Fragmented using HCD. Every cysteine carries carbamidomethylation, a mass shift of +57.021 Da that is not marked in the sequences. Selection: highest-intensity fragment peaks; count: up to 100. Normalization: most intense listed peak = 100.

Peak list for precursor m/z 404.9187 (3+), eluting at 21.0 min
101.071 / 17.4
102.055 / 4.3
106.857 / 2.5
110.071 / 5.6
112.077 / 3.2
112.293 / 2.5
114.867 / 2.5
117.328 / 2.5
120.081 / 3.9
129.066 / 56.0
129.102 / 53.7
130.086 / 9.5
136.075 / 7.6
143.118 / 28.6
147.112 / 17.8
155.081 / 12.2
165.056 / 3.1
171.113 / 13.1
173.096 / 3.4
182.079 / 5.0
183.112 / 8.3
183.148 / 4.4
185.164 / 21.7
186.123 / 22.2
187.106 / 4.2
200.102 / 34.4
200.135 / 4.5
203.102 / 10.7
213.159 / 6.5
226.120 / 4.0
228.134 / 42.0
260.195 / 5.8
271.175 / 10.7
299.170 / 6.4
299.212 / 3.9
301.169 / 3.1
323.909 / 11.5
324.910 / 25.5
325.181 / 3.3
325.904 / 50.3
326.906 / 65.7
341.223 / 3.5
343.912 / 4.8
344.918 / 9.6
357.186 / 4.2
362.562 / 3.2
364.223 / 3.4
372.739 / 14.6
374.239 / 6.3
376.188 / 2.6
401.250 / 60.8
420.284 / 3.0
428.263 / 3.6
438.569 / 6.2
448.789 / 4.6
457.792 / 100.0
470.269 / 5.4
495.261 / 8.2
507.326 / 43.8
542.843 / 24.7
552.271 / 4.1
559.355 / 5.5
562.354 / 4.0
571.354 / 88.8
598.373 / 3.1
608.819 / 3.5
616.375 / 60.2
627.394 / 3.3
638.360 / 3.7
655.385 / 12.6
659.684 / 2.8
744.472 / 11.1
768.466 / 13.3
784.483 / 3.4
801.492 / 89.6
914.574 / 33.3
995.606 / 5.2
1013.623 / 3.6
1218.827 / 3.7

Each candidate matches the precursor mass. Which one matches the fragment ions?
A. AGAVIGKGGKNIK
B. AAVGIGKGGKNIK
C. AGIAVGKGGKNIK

It's A: AGAVIGKGGKNIK. For the b and y ions, the match counts are 17 for A, 13 for B and 12 for C.

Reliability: 0.99
Fragment annotation:
457.792 y9++
801.492 y8
571.354 y12++
401.250 y8++
616.375 y6
129.066 b2
129.102 y1-H2O
507.326 y10++
228.134 int NI
200.102 b3
914.574 y9
143.118 int AV-CO
542.843 y11++
186.123 int GK
185.164 int VI-CO
147.112 y1
101.071 a2
372.739 y7++
171.113 int AV
744.472 y7
271.175 a4
130.086 y1-NH3
213.159 int VI
299.170 b4
374.239 y3
260.195 y2
559.355 y5
357.186 int GGKN
364.223 y7-NH3++